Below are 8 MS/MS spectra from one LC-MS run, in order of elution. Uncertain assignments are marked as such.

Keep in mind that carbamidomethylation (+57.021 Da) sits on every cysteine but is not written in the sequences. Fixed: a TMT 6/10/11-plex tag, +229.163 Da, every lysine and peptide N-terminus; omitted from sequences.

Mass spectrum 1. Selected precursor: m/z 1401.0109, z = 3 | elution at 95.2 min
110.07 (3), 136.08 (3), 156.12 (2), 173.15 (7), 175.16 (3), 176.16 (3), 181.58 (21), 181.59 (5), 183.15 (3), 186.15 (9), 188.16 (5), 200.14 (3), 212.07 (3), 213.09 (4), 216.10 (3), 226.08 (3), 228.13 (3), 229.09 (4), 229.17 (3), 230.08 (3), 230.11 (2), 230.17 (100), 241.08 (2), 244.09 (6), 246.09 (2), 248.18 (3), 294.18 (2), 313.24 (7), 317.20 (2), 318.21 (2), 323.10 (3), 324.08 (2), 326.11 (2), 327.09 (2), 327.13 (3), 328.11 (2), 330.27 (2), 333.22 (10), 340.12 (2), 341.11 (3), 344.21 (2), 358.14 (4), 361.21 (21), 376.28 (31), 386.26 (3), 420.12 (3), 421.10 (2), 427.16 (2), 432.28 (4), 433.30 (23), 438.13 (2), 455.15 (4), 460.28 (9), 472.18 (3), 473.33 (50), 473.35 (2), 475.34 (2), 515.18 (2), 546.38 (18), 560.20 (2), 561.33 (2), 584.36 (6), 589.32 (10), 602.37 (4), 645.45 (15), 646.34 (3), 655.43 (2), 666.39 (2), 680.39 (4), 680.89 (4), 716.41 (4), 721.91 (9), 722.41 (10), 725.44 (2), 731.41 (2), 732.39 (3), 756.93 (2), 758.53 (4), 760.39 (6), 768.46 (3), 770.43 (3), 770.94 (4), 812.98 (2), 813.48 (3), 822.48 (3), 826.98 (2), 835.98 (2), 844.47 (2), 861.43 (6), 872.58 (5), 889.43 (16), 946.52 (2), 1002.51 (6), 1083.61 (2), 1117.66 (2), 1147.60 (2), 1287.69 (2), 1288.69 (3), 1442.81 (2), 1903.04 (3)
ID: MVEGNEIKT(ph)PIIQSEMDNNDQENSTQNEPK isolated at M+1
Match probability: 95%
Alternatives: none in contention
Mods: phosphorylation on T9; Monoisotopic mass: 4199.0008 Da; Source protein: Uncharacterized protein (PF3D7_1028600, Q8IJB8)
Peak identities: cleaved tag (230.17), y2 (473.33), y1 (376.28), b1 (361.21), b6 (889.43), b9-H3PO4++ M+1 (722.41), a1 (333.22), b3 (589.32), b9-H3PO4++ (721.91), b2 (460.28), b7 (1002.51), a6 (861.43), b5 (760.39), y3-H2O (584.36), y3 (602.37), b10-H3PO4++ M+1 (770.94), a2 (432.28), int NDQ (358.14), b8++ M+1 (680.89), y4 (716.41), b8++ (680.39), int NNDQ (472.18), b4 (646.34), a5 (732.39), b10-H3PO4++ (770.43), b9-H3PO4 (1442.81), b11-H3PO4++ (826.98), a3 (561.33), y5 (844.47)

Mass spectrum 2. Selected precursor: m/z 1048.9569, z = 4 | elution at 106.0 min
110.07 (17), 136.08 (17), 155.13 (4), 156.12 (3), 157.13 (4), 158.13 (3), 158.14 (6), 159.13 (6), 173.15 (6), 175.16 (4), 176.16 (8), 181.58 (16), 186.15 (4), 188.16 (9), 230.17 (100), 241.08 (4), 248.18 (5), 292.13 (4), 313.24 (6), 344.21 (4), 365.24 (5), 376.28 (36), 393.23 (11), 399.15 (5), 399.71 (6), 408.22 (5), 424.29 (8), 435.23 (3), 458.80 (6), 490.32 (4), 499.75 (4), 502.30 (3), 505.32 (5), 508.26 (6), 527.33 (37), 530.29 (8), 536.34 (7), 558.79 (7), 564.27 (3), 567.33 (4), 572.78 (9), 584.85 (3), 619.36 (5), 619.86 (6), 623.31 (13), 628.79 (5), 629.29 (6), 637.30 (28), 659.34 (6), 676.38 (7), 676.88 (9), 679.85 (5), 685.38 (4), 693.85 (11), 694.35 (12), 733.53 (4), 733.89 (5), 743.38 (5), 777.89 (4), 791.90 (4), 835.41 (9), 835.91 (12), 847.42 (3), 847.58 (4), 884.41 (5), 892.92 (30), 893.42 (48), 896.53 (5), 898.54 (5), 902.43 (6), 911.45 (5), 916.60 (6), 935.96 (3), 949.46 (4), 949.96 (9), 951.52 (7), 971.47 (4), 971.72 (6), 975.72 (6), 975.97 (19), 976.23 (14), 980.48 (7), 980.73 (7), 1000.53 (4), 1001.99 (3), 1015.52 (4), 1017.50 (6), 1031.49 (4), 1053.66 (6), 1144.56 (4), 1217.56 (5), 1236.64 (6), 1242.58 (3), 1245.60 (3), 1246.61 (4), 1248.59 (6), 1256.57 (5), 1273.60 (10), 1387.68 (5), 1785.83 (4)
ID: YHERAEEEIVS(ph)DDLY(ph)QEDDNSDHS(ph)NKK
Match probability: 85%
Alternatives: YHERAEEEIVS(ph)DDLYQEDDNS(ph)DHS(ph)NKK (confidence 15%)
The peaks do not settle the modification site.
Mods: phosphorylation on S11, phosphorylation on Y15 and phosphorylation on S24; Monoisotopic mass: 4191.7957 Da; Precursor mass error: +0.7 ppm; Source protein: Ubiquitin carboxyl-terminal hydrolase 1, putative (PF3D7_0104300, Q8I296)
Peak identities for the first candidate: cleaved tag (230.17), b13-H3PO4++ M+1 (893.42), y5-H3PO4++ (527.33), y1 (376.28), b13-H3PO4++ (892.92), b8++ (637.30), H immonium (110.07), Y immonium (136.08), b9++ M+1 (694.35), b12-H3PO4++ M+1 (835.91), b9++ (693.85), b1 (393.23), b8 (1273.60), b12-H3PO4++ (835.41), b14-H3PO4++ M+1 (949.96), b7++ (572.78), y3++ (424.29), b2 (530.29), y5-H3PO4 (1053.66), y4-H3PO4 (916.60), b6++ (508.26), b8-NH3++ M+1 (629.29), b3 (659.34), y4-H3PO4++ (458.80), b4-NH3++ (399.71), b8-NH3++ (628.79), b4++ (408.22), b10++ (743.38), b8-NH3 (1256.57), a1 (365.24), b7 (1144.56), b11-H3PO4++ (777.89), b14-H3PO4++ (949.46), y2 (733.53), y8-H3PO4++ (685.38), b6-NH3++ (499.75), a8 M+1 (1246.61), b6 (1015.52), y3 (847.58), a8 (1245.60), y6-H3PO4++ (584.85), b7-NH3++ (564.27), a2 (502.30), b5-NH3++ (435.23)

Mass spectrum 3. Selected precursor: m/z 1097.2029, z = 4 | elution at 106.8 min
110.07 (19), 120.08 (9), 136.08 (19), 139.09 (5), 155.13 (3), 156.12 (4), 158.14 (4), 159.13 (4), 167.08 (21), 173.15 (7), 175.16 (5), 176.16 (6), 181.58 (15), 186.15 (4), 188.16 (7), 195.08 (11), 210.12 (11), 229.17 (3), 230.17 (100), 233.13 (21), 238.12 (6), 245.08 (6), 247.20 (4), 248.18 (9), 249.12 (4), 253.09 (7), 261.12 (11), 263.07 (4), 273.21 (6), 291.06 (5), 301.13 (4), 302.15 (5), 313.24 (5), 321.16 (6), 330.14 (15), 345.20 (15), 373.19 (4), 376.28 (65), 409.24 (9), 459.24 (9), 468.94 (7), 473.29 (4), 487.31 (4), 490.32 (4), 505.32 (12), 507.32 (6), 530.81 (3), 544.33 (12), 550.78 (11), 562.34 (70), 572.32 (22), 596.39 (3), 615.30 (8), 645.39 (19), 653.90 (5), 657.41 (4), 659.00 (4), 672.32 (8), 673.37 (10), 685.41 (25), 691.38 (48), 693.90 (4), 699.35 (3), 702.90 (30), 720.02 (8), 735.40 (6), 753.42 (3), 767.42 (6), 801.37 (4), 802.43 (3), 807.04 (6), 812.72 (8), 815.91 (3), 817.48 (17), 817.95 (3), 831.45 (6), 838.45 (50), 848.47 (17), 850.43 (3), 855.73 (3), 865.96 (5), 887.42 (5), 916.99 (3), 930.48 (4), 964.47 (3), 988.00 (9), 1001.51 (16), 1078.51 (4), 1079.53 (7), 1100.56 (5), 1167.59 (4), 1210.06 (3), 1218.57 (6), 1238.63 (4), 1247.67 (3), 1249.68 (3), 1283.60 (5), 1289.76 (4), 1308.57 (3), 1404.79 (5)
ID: DKDKDDEQS(ph)EDS(ph)NYDECEAS(ph)PYFEGEK
Match probability: 60%
Alternatives: DKDKDDEQS(ph)EDSNY(ph)DECEAS(ph)PYFEGEK (confidence 35%)
The peaks do not settle the modification site.
Source protein: EF-hand calcium-binding domain-containing protein, putative (PF3D7_1025000, Q8IJF4)
Peak identities for the first candidate: cleaved tag (230.17), y3 (562.34), y1 (376.28), y5 (838.45), y4 (691.38), b6++ (702.90), int PY-CO (233.13), Y immonium (136.08), b5++ (645.39), b3 (817.48), y6 (1001.51), b1 (345.20), y2 (505.32), y3-H2O (544.33), int PY (261.12), y4-H2O (673.37), F immonium (120.08), b11-H3PO4++ (988.00), b3++ (409.24), b6+++ (468.94), int DE (245.08), b7++ (767.42), b8++ (831.45), b9-H3PO4++ (865.96), b6 (1404.79), b10-H3PO4++ (930.48), b6-H2O++ (693.90), y9-H3PO4 (1238.63), b5 (1289.76), int KD (473.29), y2-H2O (487.31), y8-H3PO4 (1167.59)

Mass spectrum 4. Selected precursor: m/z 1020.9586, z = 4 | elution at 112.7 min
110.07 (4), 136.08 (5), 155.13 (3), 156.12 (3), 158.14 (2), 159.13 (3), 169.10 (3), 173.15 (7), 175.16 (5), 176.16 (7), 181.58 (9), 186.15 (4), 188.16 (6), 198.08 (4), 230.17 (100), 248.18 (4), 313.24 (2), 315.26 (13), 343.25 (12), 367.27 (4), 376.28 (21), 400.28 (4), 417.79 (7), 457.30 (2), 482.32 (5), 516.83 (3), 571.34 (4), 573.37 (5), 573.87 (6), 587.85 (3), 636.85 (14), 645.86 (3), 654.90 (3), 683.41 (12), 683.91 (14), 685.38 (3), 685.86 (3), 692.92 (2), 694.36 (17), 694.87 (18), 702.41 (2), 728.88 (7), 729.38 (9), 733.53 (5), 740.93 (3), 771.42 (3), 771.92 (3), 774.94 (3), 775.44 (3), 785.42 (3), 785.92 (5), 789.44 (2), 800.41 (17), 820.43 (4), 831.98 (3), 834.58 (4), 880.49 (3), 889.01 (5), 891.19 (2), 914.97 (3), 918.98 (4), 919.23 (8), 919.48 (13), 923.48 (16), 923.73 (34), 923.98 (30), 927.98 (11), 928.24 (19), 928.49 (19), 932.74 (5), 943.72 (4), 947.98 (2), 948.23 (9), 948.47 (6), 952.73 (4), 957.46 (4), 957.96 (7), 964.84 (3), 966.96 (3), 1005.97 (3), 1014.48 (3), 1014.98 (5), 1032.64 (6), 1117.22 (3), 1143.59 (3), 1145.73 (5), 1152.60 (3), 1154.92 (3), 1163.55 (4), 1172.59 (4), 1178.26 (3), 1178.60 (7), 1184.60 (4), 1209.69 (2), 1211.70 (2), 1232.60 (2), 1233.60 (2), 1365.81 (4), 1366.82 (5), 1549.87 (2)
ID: IGGNNDKDDS(ph)LS(ph)CDNIS(ph)NGYLS(ph)ETKK
Match probability: 99%
Alternatives: none in contention
Mods: phosphorylation on S10, phosphorylation on S12, phosphorylation on S17 and phosphorylation on S22; Monoisotopic mass: 4079.8050 Da; Precursor mass error: +0.1 ppm; Source protein: Uncharacterized protein (PF3D7_1312800, Q8IEJ4)
Peak identities: cleaved tag (230.17), y1 (376.28), b9++ M+1 (694.87), b6 (800.41), b9++ (694.36), y8-H3PO4++ M+1 (683.91), b8++ (636.85), a1 (315.26), b1 (343.25), y8-H3PO4++ (683.41), b10-H3PO4++ M+1 (729.38), y3++ (417.79), b10-H3PO4++ (728.88), y6-H3PO4++ M+1 (573.87), y5-H3PO4 (1032.64), y6-H3PO4 (1145.73), y2 (733.53), y6-H3PO4++ (573.37), y4++ (482.32), Y immonium (136.08), y8-H3PO4 M+1 (1366.82), b2 (400.28), y8-H3PO4 (1365.81), y3 (834.58), y2++ (367.27), b4 (571.34), y5-H3PO4++ (516.83), b11-H3PO4++ (785.42), y7-H3PO4++ (654.90), b5 (685.38), b3 (457.30)

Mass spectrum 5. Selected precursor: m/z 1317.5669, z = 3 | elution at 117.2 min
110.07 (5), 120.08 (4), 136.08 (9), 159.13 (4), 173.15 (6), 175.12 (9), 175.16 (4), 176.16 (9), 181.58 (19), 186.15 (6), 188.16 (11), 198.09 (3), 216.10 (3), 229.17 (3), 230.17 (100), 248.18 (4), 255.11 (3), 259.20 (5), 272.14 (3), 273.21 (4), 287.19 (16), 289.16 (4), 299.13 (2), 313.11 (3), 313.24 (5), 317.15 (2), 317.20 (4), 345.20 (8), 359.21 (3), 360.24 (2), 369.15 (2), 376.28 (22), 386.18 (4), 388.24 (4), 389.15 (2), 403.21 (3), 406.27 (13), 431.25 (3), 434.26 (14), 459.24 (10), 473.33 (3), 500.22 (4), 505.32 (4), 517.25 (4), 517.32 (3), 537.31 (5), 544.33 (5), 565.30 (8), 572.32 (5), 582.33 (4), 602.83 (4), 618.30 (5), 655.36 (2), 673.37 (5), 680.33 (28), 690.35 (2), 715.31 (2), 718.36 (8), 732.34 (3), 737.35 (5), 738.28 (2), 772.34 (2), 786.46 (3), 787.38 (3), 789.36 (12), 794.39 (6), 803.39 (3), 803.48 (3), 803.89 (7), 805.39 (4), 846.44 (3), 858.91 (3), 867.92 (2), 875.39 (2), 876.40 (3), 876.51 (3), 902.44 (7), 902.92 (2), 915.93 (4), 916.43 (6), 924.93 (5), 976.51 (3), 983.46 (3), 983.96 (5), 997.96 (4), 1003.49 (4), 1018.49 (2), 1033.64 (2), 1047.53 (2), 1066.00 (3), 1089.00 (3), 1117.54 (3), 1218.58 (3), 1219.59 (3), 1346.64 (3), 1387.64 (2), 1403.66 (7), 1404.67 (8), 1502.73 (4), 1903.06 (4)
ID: SASQDSLGAGFS(ph)DSDS(ph)DS(ph)EYEVVDGENKK
Match probability: 15%
Alternatives: SASQDSLGAGFSDS(ph)DS(ph)DS(ph)EYEVVDGENKK (confidence 15%); SASQDSLGAGFS(ph)DS(ph)DSDS(ph)EYEVVDGENKK (confidence 10%); SASQDSLGAGFS(ph)DS(ph)DSDSEY(ph)EVVDGENKK (confidence 5%); another sequence or form (confidence 55%)
The peaks do not settle the modification site.
Peak identities for the first candidate: cleaved tag (230.17), y1 (376.28), Y immonium (136.08), b5 (718.36), b2 (388.24), b6 (805.39), b1 (317.20), F immonium (120.08), y13-H3PO4++ (976.51), y5++ (517.32), b6-H2O (787.38), a2 (360.24), y5 (1033.64)

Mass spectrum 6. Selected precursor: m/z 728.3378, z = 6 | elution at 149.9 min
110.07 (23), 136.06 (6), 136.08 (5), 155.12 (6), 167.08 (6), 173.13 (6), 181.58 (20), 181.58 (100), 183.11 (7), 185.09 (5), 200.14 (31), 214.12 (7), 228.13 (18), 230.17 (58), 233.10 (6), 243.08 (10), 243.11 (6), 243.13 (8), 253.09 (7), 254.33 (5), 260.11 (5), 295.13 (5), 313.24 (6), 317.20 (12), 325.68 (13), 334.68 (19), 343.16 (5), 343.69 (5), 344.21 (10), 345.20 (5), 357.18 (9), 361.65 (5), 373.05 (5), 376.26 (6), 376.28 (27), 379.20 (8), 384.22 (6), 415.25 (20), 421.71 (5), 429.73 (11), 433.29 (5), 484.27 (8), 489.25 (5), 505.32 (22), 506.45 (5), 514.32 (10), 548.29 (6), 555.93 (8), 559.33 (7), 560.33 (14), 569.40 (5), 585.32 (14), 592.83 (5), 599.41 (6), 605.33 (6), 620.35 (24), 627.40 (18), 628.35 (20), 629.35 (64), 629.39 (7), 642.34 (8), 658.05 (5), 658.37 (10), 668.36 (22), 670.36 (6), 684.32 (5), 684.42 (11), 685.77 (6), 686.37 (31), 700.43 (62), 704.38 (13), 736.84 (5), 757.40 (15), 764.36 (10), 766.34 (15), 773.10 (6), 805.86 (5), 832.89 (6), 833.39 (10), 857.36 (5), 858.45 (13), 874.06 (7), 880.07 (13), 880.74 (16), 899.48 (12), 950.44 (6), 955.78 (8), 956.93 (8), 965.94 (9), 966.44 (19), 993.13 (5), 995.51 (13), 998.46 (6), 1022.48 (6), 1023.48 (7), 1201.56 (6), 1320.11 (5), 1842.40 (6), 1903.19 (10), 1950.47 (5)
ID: NAS(ph)TTVNIEMQNIDNIDHIHEHSCEGVHTHDEK isolated at M+2
Match probability: 70%
Alternatives: NAS(ph)TTVNIEMQNIDN(deam)IDHIHEHSCEGVHTHDEK isolated at M+1 (confidence 10%); NAST(ph)TVNIEMQNIDNIDHIHEHSCEGVHTHDEK isolated at M+2 (confidence 5%); NAS(ph)TTVNIEMQN(deam)IDNIDHIHEHSCEGVHTHDEK isolated at M+1 (confidence 5%)
Source protein: Zinc transporter ZIP1 (ZIP1, C6KST8)
Peak identities for the first candidate: cleaved tag (230.17), b5-H3PO4 (686.37), y1 (376.28), y3 (620.35), H immonium (110.07), y2 (505.32), b2 (415.25), y14++ M+1 (966.44), y4 (757.40), b5-H2O (766.34), b4-H3PO4 (585.32), y5 (858.45), y6 (995.51), y20+++ (880.07), b7-H3PO4 (899.48), y5++ (429.73), y11++ (764.36), y12++ M+1 (833.39), b1 (344.21), y14++ (965.94), int NIE (357.18), b3-H3PO4 (484.27), y4++ (379.20), y22+++ (955.78), y14-H2O++ (956.93), y15++ (1022.48), y23+++ (998.46), y12++ (832.89), y6-H2O++ (489.25), int NID (343.16)

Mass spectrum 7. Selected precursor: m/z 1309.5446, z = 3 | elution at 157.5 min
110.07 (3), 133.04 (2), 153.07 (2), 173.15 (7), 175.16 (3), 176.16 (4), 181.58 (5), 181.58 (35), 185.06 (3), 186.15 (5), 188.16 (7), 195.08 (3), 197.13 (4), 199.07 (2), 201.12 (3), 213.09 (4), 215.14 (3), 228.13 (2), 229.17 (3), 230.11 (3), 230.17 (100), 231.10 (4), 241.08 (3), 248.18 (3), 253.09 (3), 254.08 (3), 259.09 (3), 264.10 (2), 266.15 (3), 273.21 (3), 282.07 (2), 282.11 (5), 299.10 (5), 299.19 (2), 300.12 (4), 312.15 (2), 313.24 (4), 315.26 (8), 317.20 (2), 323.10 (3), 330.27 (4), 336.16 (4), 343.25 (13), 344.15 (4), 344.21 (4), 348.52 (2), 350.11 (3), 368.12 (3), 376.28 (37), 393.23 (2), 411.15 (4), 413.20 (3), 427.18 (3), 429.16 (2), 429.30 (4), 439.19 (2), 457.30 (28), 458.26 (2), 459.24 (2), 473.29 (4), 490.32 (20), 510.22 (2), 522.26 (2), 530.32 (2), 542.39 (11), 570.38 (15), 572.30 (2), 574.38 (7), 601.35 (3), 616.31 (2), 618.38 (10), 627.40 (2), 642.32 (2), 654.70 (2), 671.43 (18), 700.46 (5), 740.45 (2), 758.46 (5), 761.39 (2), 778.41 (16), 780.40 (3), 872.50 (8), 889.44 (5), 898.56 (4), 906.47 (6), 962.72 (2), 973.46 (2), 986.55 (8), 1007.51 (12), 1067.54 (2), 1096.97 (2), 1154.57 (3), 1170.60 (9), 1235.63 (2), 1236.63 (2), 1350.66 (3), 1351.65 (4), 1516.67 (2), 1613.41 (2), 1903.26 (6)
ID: INITSNNS(ph)DCS(ph)DNIS(ph)TEEIDDITQCQNK
Match probability: 40%
Alternatives: INITSNNS(ph)DCS(ph)DNIST(ph)EEIDDITQCQNK (confidence 25%); INITSNNS(ph)DCSDNIS(ph)T(ph)EEIDDITQCQNK (confidence 20%)
The peaks do not settle the modification site.
Source protein: Major facilitator superfamily domain-containing protein, putative (PF3D7_0916000, Q8I2Z2)
Peak identities for the first candidate: cleaved tag (230.17), y1 (376.28), b2 (457.30), y2 (490.32), b4 (671.43), y4 (778.41), b3 (570.38), b1 (343.25), y6 (1007.51), a3 (542.39), y3 (618.38), b9-H3PO4 (1170.60), b6 (872.50), a1 (315.26), b7 (986.55), y5 (906.47), y5-NH3 (889.44), b5 (758.46), int IDD (344.15), int IT-H2O (197.13), a2 (429.30), int TE (231.10), y9 M+1 (1351.65), y2-NH3 (473.29), int TE-H2O (213.09), y3-NH3 (601.35), int IT (215.14), int EE (259.09), int TQ (230.11), int EE-H2O (241.08), y9 (1350.66), int NI (228.13), C(cam) immonium (133.04), y8 M+1 (1236.63), y8 (1235.63), y4-NH3 (761.39), b5-H2O (740.45)

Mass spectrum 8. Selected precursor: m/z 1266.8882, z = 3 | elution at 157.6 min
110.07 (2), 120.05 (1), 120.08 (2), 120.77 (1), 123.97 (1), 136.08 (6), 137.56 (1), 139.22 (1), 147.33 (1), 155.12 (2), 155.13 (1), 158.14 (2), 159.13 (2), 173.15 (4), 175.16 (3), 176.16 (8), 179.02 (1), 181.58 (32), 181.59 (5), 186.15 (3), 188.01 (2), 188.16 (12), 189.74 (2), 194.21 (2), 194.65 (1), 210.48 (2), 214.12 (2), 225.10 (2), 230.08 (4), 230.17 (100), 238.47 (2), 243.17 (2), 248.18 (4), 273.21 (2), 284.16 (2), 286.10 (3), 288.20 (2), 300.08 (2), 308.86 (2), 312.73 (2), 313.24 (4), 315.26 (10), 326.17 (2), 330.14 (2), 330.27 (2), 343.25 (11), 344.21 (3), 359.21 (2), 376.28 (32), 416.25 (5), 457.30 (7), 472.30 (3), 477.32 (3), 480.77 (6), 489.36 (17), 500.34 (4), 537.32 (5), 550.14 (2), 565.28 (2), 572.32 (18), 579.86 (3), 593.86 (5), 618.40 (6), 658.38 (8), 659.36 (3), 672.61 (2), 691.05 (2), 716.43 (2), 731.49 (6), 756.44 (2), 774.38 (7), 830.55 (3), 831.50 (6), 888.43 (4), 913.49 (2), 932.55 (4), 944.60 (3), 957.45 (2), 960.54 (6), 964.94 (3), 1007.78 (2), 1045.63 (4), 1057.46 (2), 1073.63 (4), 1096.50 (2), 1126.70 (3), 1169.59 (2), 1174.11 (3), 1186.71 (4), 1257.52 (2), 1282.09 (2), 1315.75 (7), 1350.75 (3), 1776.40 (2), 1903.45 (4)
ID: INDSDNS(ph)S(ph)DDS(ph)EKDLDNYENVLELK
Match probability: 75%
Alternatives: INDSDNS(ph)S(ph)DDSEKDLDNY(ph)ENVLELK (confidence 10%); another sequence or form (confidence 15%)
The peaks do not settle the modification site.
Source protein: RWD domain-containing protein, putative (PF3D7_0823100, C0H4X2)
Peak identities for the first candidate: cleaved tag (230.17), y1 (376.28), b3 (572.32), y2 (489.36), b1 (343.25), a1 (315.26), b2 (457.30), b5 (774.38), y3 (618.40), Y immonium (136.08), y4 (731.49), y7 (1073.63), b6 (888.43), b4 (659.36), y6 (944.60), y5 (830.55), y9 (1350.75), b7-H3PO4 (957.45)

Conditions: Source organism: Plasmodium falciparum 3D7. The sample: strain: 3D7 DiCre PP7-HA:loxP; material: schizonts (saponin-lysed parasite pellet); medium: RPMI 1640 with Albumax II in human erythrocytes; extract: SMOAC phosphopeptide enrichment, basic reversed-phase fractionation; tmt channels: vehicle (DMSO) vs rapamycin-induced PP7 disruption, 5 each; fraction: fraction 4. The proteins were cleaved with trypsin. These are HCD spectra acquired on Orbitrap Eclipse.